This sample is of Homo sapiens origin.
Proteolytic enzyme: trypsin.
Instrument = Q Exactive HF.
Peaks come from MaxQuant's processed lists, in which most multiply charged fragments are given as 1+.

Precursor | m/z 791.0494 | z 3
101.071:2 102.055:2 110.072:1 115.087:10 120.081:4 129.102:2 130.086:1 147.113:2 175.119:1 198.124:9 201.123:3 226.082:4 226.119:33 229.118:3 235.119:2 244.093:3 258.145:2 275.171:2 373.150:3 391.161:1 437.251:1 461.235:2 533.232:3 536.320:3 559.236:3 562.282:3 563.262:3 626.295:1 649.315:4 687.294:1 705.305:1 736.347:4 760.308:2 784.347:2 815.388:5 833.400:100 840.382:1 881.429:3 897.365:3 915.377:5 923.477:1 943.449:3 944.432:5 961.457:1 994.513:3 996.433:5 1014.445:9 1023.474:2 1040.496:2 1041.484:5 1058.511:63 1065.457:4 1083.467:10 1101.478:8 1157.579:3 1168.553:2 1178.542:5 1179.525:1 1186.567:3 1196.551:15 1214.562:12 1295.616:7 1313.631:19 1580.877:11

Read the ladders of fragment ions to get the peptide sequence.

The precursor ion (m/z 791.0494, charge 3+) has a neutral mass of 2370.126 Da.

Reading from the C-terminal end, the y series starts at water plus a proton (19.018):
y1 147.113: +128.095 = K
y2 275.171: +128.058 = Q
y? 461.235: +186.064 = tentatively W, or A + D, or E + G, order unknown
y? 562.282: +101.047 = T
y? 649.315: +87.033 = S
y? 736.347: +87.032 = S
y? 833.400: +97.053 = P
y? 961.457: +128.057 = Q
y? 1058.511: +97.054 = P
y? 1157.579: +99.068 = V
Last y ion to MH+: 1213.55 = residues not identified by this step

b ions in order from the N-terminus, measured from a proton (1.007):
b2 244.093: +243.086 = tentatively D + Q, or E + N, or G + W, order unknown
b3 391.161: +147.068 = F
b? 915.377: +524.216 = residues not identified by this step
b? 1014.445: +99.068 = V
b? 1101.478: +87.033 = S
b? 1214.562: +113.084 = L/I
b? 1313.631: +99.069 = V

Result: [243.086]F[524.216]VSLVPQPSST[186.064]QK, incomplete where a mass is shown. I and L are not distinguished.

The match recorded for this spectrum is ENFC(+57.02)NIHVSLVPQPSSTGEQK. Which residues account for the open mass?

Gap 243.086 -> EN (243.086)
Gap 524.216 -> C(+57.02)NIH (524.217)
Gap 186.064 -> GE (186.064)
Whole peptide: calculated 2370.127 Da, measured 2370.126.

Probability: 0.99
Fragment matches: immonium Q (101.07) | a1 (102.06) | immonium H (110.07) | immonium F (120.08) | y1-H2O (129.10) | y1-NH3 (130.09) | y1 (147.11) | int PQ-CO (198.12) | int SL (201.12) | b2-H2O (226.08) | int PQ (226.12) | b2 (244.09) | y2-NH3 (258.15) | y2 (275.17) | b3-H2O (373.15) | b3 (391.16) | int IHVS (437.25) | y4 (461.24) | int PSSTGE (559.24) | y5 (562.28) | y6 (649.32) | y7 (736.35) | b6-H2O (760.31) | y8-H2O (815.39) | y8 (833.40) | b7-H2O (897.37) | b7 (915.38) | y9-H2O (943.45) | y9-NH3 (944.43) | y9 (961.46) | b8-H2O (996.43) | b8 (1014.45) | y10-H2O (1040.50) | y10-NH3 (1041.48) | y10 (1058.51) | b9-H2O (1083.47) | b9 (1101.48) | y11 (1157.58) | a10 (1186.57) | b10-H2O (1196.55) | b10 (1214.56) | b11-H2O (1295.62) | b11 (1313.63)